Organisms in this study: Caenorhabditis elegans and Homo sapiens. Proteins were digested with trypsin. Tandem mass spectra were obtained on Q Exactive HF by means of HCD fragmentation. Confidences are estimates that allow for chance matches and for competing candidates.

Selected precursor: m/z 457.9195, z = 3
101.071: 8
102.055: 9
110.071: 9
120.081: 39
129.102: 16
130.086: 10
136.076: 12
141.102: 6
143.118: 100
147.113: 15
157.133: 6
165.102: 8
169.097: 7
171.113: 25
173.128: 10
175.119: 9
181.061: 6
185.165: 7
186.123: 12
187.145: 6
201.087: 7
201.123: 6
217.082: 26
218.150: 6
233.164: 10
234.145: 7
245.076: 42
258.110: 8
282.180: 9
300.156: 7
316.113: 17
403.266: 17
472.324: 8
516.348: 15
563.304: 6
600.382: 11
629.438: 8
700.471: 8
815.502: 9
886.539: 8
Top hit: AVDEAADALLK[Carbamidomethyl]AK, probable
PTMs: carbamidomethylation on K11; Elemental formula: C59H102N16O21; Calculated monoisotopic mass: 1370.7405 Da; Mass error: -2.8 ppm; Intensity explained: 65%; Cleavages seen: 9 of 12; Organism: Homo sapiens; Neutral mass: 1370.737 Da
Peak assignments: 147.11 (y1), 218.15 (y2), 403.27 (y3), 516.35 (y4), 629.44 (y5), 700.47 (y6), 815.50 (y7), 886.54 (y8), 171.11 (b2), 129.10 (y1-H2O), 130.09 (y1-NH3), 201.12 (y2-NH3), 143.12 (a2), 201.09 (internal EA), 217.08 (internal DE-CO), 245.08 (internal DE), 258.11 (internal AAD), 300.16 (internal DAL), 316.11 (internal DEA), 102.06 (imm(E))